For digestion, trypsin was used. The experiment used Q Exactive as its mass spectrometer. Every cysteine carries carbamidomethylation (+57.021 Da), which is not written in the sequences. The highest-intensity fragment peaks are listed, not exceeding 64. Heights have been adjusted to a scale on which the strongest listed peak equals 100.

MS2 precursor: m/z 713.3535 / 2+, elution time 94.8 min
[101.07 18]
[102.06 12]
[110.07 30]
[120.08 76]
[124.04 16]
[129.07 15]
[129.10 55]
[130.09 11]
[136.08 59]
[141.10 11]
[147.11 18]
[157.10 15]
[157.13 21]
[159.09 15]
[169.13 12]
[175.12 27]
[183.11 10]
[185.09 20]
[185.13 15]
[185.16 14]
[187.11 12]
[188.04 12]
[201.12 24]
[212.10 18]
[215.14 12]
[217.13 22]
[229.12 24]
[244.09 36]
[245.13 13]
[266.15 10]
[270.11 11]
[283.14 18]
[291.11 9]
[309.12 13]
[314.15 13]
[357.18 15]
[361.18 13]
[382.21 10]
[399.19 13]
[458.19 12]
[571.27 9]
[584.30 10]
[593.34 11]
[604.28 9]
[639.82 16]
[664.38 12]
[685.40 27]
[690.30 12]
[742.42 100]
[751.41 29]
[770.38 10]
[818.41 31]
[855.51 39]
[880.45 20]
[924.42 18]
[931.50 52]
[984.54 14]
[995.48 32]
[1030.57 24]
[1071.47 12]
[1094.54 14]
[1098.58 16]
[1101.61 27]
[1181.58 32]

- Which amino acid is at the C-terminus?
  That is arginine (R).

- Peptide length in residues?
  The peptide has 13 residues.

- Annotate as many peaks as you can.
  y(1) +R = 175.12; y(5) = 593.34; y(6) +A = 664.38; y(7) +S = 751.41; y(8) +E = 880.45; y(9) +D = 995.48; y(10) +V = 1094.54; y(11) +S = 1181.58; y(12)++ +P = 639.82; b(2) +FP = 245.13; b(3)-H2O = 314.15; a(2) = 217.13; int(PSVD) = 399.19; imm(E) = 102.06; imm(F) = 120.08

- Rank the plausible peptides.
  FPSVDESATFIGR
P(correct): 0.99

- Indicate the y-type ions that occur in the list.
  y1, y5, y6, y7, y8, y9, y10, y11 and y12.

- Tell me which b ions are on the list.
  b2.

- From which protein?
  WASH complex subunit 5 (washc5, A0A8C4I8G4), residues 811 to 823.

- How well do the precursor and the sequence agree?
  Theoretical m/z 713.3541; mass error -0.8 ppm.